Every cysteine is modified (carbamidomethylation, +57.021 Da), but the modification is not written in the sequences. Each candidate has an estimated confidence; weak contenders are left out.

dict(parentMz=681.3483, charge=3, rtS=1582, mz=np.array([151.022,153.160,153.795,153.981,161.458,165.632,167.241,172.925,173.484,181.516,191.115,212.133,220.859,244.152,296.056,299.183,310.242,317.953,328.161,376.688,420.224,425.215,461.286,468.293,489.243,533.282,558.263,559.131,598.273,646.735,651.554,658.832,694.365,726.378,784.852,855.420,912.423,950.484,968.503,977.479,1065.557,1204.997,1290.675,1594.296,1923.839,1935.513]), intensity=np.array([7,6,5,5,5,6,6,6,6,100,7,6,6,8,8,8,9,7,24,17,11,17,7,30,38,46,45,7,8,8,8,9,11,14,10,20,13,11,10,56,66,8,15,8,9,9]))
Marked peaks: b6^2 = 328.161 | b7^2 = 376.688 | internal QPPP = 420.224 | b8^2 = 425.215 | y4 = 468.293 | b9^2 = 489.243 | y9^2 = 533.282 | b5 = 558.263 | internal PLEEE = 598.273 | b12^2 = 658.832 | y12^2 = 694.365 | y6 = 726.378 | y7 = 855.420 | y8 = 968.503 | b9 = 977.479 | y9 = 1065.557 | y11 = 1290.675
Interpretation: SRGEQPPPQPLEEEPVPR (prob. 99%)
Modified residues: none
Chemical formula: C88H140N26O30
Theoretical neutral mass: 2041.0229 Da
Error: +0.1 ppm
Bond coverage: 9 of 17
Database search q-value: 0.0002
Taxon: Chlamydomonas reinhardtii
Measured neutral mass: 2041.023 Da
Stretches of unproven order: S1-Q5, P15-R18

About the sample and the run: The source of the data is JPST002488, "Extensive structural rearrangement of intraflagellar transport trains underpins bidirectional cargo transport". Species: Chlamydomonas reinhardtii. Recorded for this sample: strain: CC-4422 (dhc1b-3, mt+); genotype: dhc1b-3 temperature-sensitive dynein-2 heavy chain mutant; material: cilia; treatment: 34 °C for 10 hours, in situ DSSO cross-linking; medium: Tris-acetate-phosphate (TAP); extract: DSSO cross-linked peptides, size exclusion chromatography fraction; fraction: SEC C4. Peptides were produced with trypsin as the protease. What were the spectra measured on? Orbitrap Eclipse.